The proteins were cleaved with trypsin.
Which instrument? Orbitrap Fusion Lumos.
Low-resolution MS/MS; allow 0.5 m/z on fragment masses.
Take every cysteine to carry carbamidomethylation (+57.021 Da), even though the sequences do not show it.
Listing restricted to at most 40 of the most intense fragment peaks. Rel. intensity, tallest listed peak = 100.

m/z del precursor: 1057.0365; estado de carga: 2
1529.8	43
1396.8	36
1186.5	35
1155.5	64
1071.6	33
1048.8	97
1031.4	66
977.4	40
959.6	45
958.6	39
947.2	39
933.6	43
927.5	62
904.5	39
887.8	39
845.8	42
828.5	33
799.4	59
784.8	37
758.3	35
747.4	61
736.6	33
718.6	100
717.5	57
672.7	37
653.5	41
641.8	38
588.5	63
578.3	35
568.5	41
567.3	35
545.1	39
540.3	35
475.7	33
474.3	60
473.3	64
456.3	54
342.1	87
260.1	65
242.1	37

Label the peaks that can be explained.
y2-H2O	242.1
y2	260.1
b3	342.1
b4	456.3
b5-NH3	567.3
y5	588.5
y6	717.5
b7	799.4
b8	927.5
y8	958.6
y9	1071.6
b10	1155.5
y10	1186.5
b12	1396.8
y13	1529.8

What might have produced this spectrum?
FGHNQSQQDILQENTILK [0.99]

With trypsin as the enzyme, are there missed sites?
None were missed.

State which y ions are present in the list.
y2, y5, y6, y8, y9, y10 and y13.

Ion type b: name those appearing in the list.
b3, b4, b7, b8, b10 and b12.

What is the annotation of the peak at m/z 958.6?
m/z 958.6 = y8; the last 8 residues (LQENTILK), charge 1+.